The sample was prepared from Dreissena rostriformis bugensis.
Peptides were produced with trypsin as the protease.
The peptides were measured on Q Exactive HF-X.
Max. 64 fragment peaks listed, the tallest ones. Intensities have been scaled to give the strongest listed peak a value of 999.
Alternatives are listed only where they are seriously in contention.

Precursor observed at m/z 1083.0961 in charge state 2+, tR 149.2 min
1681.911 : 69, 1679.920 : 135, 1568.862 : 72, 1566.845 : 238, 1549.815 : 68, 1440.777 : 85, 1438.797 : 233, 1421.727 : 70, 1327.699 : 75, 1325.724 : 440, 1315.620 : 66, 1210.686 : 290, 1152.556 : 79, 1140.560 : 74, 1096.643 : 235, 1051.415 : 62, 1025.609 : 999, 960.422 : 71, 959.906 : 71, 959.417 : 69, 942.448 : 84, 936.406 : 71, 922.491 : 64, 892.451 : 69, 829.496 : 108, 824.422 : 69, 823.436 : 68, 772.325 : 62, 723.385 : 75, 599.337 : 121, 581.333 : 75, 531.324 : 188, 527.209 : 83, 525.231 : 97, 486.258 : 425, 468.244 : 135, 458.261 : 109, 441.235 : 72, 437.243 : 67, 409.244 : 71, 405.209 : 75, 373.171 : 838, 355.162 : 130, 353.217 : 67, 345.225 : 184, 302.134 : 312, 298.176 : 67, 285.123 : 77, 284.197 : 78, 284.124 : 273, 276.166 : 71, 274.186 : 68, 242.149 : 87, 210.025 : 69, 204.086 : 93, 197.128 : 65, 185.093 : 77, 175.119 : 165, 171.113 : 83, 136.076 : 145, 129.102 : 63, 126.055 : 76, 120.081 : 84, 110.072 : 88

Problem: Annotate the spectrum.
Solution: 171.113 = int VA, 175.119 = y1, 197.128 = int PV, 242.149 = int IQ, 274.186 = y2, 284.124 = b3-H2O, 284.197 = int VAI, 302.134 = b3, 345.225 = y3, 355.162 = b4-H2O, 373.171 = b4, 458.261 = a5, 468.244 = b5-H2O, 486.258 = b5, 531.324 = y5, 581.333 = b6-H2O, 599.337 = b6, 829.496 = y8, 1025.609 = y10, 1096.643 = y11, 1210.686 = y12, 1325.724 = y13, 1438.797 = y14, 1549.815 = y15-NH3, 1566.845 = y15, 1679.920 = y16

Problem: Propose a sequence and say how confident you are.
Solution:
- DSVAIIQLDNAPVNALSVAVR (99%)

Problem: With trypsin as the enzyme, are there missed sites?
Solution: It has none.